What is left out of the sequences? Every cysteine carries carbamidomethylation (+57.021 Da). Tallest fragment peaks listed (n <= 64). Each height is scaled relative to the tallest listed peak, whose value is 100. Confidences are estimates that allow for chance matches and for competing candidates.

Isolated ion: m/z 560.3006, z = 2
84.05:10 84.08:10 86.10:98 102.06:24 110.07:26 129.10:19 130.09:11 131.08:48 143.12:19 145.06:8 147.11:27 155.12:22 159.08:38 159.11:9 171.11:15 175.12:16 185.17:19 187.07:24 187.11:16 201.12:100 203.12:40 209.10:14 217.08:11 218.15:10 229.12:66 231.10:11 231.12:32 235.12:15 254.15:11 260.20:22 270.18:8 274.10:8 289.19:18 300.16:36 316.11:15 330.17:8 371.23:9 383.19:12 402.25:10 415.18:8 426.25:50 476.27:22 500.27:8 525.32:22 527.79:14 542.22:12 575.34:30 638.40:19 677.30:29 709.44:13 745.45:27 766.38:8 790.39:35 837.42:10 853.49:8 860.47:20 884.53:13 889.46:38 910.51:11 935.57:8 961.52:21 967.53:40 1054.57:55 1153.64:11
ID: SATDGIVSELK
Certainty: 0.99
Next best: none in contention
PTMs: none; Chemical formula: C47H82N12O19; Calculated monoisotopic mass: 1118.5819 Da; Intensity explained: 31%; Bond coverage: 7 of 10; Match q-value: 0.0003; From protein: MIP18 family-like domain-containing protein (SRIMR7_31550, A0ABY3ZE37); Location: 72-82; Organism: Streptomyces rimosus; Neutral mass: 1118.587 Da; Residues the ladder does not order: S1-A2, G5-I6, S8-E9
Marked peaks: 84.05 (immonium E-H2O), 84.08 (immonium K-NH3), 86.10 (immonium L/I), 102.06 (immonium E), 129.10 (y1-H2O), 130.09 (y1-NH3), 131.08 (a2), 147.11 (y1), 159.08 (b2), 260.20 (y2), 270.18 (int GIV), 274.10 (int TDG), 371.23 (y3-H2O), 476.27 (y4), 575.34 (y5), 745.45 (y7), 860.47 (y8), 961.52 (y9)

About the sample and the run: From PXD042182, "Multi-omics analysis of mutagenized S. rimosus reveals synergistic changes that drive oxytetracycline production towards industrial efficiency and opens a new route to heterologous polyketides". Sample species: Streptomyces rimosus subsp. rimosus. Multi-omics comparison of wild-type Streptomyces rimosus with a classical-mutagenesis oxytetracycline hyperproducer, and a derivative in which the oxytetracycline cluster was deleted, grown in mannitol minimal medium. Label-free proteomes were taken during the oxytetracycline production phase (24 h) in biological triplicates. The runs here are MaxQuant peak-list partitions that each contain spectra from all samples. Sample details: material: cells. The protease here was trypsin. MS/MS acquired on Q Exactive HF. Multiply charged fragments may be listed at their singly charged m/z, since the data were charge-deconvoluted.